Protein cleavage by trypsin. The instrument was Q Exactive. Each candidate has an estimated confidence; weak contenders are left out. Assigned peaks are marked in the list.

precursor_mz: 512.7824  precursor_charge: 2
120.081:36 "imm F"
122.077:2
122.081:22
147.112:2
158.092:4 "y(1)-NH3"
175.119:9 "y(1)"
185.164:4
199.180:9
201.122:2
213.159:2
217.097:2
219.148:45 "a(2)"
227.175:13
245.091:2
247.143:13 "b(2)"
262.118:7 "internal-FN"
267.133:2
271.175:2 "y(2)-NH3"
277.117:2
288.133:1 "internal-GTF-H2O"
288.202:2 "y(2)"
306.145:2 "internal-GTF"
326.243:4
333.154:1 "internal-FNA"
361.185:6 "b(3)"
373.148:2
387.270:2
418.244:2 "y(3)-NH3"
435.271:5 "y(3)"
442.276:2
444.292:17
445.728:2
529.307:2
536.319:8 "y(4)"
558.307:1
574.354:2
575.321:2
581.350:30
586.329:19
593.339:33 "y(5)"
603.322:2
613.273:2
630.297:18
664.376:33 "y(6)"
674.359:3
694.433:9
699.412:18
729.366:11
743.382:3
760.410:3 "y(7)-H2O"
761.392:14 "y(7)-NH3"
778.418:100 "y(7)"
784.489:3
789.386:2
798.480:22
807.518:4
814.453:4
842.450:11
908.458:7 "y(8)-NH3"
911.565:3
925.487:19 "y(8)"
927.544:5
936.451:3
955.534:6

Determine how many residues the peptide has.
9 residues.

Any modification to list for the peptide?
No modifications to list.

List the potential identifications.
  VFNAGTFLR, probability 99%
Looks chimeric with: RPFNDVLLHGLVR (3+, m/z 512.63): y(3) 387.270, y(4) 444.292, y(5) 581.350, b(5) 630.297, y(6) 694.433, b(6) 729.366, y(7) 807.518, b(7) 842.450, b(8) 955.534